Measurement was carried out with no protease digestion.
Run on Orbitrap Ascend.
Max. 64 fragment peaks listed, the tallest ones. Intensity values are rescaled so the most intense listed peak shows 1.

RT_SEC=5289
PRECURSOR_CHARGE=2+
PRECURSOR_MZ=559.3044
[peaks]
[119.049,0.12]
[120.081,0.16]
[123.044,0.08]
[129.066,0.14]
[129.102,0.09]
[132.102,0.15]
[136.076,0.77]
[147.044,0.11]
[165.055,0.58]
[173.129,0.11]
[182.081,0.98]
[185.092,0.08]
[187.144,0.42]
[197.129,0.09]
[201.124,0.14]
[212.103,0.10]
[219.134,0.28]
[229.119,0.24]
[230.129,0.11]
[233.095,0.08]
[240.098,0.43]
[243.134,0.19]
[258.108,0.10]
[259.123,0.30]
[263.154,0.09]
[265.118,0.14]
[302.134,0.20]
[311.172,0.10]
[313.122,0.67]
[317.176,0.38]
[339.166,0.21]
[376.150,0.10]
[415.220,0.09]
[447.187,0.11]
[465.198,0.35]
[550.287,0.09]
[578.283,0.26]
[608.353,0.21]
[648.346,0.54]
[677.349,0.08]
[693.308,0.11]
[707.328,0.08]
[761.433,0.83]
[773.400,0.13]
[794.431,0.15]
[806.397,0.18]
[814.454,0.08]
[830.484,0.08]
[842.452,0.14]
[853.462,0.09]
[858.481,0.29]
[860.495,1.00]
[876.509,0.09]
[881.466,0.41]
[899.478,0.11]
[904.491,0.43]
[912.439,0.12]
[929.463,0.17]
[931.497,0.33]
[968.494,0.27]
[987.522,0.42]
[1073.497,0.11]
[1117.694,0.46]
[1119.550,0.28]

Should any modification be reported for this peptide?
No.

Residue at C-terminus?
L/I = leucine or isoleucine.

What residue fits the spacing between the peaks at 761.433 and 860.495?
The observed gap, 99.062, agrees with the residue mass of valine (V), 99.068.

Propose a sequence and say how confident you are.
EQVLRWSSL - 99%

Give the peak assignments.
860.495 is y_7, 761.433 is y_6, 648.346 is y_5, 240.098 is b_2-H2O, 881.466 is b_7-H2O, 219.134 is y_2, 968.494 is b_8-H2O, 339.166 is b_3-H2O, 608.353 is b_5-H2O, 132.102 is y_1, 794.431 is b_6-H2O, 201.124 is y_2-H2O, 899.478 is b_7, 258.108 is b_2
Probable second peptide in the scan: YTEAIVEMY/2 at m/z 559.76, with 182.081 is y_1, 265.118 is b_2, 313.122 is y_2, 465.198 is b_4, 578.283 is b_5, 677.349 is b_6, 806.397 is b_7